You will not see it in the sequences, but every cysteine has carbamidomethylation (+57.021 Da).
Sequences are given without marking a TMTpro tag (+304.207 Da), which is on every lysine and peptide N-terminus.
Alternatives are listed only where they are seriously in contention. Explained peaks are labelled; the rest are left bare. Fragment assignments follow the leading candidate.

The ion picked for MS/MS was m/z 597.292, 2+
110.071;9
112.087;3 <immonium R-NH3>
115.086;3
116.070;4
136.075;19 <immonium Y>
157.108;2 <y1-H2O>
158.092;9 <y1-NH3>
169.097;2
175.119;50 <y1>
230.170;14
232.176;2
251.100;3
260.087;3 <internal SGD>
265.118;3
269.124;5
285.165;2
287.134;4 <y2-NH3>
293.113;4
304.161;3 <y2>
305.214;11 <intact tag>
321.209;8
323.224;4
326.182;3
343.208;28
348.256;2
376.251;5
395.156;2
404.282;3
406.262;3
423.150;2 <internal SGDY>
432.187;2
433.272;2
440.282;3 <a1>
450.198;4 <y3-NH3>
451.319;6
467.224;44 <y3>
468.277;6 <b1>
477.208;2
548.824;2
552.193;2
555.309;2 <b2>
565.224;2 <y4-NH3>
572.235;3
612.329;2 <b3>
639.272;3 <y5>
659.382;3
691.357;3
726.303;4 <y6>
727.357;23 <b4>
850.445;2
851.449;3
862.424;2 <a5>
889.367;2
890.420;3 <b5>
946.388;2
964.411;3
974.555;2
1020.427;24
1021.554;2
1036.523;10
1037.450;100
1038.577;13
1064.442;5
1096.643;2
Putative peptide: YSGDYER
Match confidence: 99%
Next best: none
Molecular formula: C46[13C]7H77N11[15N]2O18; Calculated mass: 1192.5685 Da; Share of listed intensity explained: 40%; Cleavages seen: 6 of 6; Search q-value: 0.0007; Source protein: Prolyl 3-hydroxylase 2 (P3h2, Q8CG71); Position in protein: 54-60; Species: Mus musculus

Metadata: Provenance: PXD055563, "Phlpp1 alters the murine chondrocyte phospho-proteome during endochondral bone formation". The biological source of the sample is Mus musculus. Conditions of this sample: material: chondrocytes; extract: total protein (unenriched); fraction: 03. Proteins were cut into peptides with trypsin. MS instrument: Orbitrap Fusion Lumos.